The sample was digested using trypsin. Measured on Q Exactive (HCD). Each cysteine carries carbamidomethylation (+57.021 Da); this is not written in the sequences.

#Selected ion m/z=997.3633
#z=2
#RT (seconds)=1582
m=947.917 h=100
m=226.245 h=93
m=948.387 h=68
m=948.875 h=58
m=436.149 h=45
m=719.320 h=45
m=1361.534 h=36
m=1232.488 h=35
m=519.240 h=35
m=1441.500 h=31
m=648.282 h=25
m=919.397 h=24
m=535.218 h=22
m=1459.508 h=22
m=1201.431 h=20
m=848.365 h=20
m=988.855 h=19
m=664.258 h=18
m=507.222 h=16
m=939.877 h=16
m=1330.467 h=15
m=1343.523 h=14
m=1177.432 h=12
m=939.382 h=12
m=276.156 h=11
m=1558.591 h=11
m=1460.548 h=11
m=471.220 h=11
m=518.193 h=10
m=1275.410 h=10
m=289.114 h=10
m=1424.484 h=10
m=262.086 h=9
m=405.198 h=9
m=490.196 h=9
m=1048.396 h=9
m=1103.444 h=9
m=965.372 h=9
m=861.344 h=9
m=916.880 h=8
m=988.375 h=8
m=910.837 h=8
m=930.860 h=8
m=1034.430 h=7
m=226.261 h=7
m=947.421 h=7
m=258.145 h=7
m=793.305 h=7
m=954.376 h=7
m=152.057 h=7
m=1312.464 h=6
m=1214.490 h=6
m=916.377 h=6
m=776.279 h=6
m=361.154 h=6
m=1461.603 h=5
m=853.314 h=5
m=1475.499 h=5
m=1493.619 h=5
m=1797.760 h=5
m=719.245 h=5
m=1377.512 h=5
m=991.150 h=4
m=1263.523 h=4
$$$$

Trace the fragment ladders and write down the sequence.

The precursor at m/z 997.3633 with charge 2+ has a neutral mass of 1992.712 Da.

y series (read from the C-terminus; start 19.018, water plus a proton):
y2 276.156: +257.138 = tentatively E + K, or R + T, order unknown
y3 405.198: +129.042 = E
y4 519.240: +114.042 = N
y5 648.282: +129.042 = E
y6 719.320: +71.038 = A
y7 848.365: +129.045 = E
y8 919.397: +71.032 = A
y9 1034.430: +115.033 = D
y10 1201.431: +167.001 = S(+79.97)
y11 1330.467: +129.036 = E
y12 1459.508: +129.041 = E
y13 1558.591: +99.083 = V
From the last y ion to the whole peptide (MH+): 435.13 = a gap of unknown composition

We read the b series from the N-terminus, starting from a proton (1.007):
b ion 289.114: +288.107 = tentatively C(+57.02) + K, or C(+57.02) + Q, order unknown
b ion 436.149: +147.035 = M(+15.99)
b ion 535.218: +99.069 = V
b ion 664.258: +129.040 = E
b ion 793.305: +129.047 = E
b ion 1275.410: +482.105 = a gap of unknown composition
b ion 1475.499: +200.089 = tentatively A + E, order unknown

Together the steps give [288.107]M[Oxidation]VEES[Phospho]DAEAENE[257.138], with each open stretch written as its mass.

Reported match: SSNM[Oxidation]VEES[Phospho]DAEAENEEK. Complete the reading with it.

The gap of 288.107 is SSN, calculated 288.107.
The gap of 257.138 is EK, calculated 257.138.
The peptide's calculated mass is 1992.714 Da.

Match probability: 0.99
Peak assignments:
m/z 258.145: y_2-H2O
m/z 262.086: int. NM[Oxidation]
m/z 276.156: y_2
m/z 289.114: b_3
m/z 361.154: int. NM[Oxidation]V
m/z 405.198: y_3
m/z 436.149: b_4
m/z 471.220: b_5-CH4SO
m/z 490.196: int. NM[Oxidation]VE
m/z 507.222: a_5
m/z 518.193: b_5-NH3
m/z 519.240: y_4
m/z 535.218: b_5
m/z 648.282: y_5
m/z 664.258: b_6
m/z 719.320: y_6
m/z 776.279: b_7-NH3
m/z 793.305: b_7
m/z 848.365: y_7
m/z 853.314: y_14++
m/z 861.344: y_15-H3PO4++
m/z 919.397: y_8
m/z 948.387: prec-H3PO4++
m/z 988.855: prec-NH3++
m/z 1034.430: y_9
m/z 1048.396: b_10-H3PO4
m/z 1103.444: y_10-H3PO4
m/z 1177.432: b_11-H3PO4
m/z 1201.431: y_10
m/z 1232.488: y_11-H3PO4
m/z 1275.410: b_11
m/z 1312.464: y_11-H2O
m/z 1330.467: y_11
m/z 1361.534: y_12-H3PO4
m/z 1377.512: b_13-H3PO4
m/z 1441.500: y_12-H2O
m/z 1459.508: y_12
m/z 1475.499: b_13
m/z 1558.591: y_13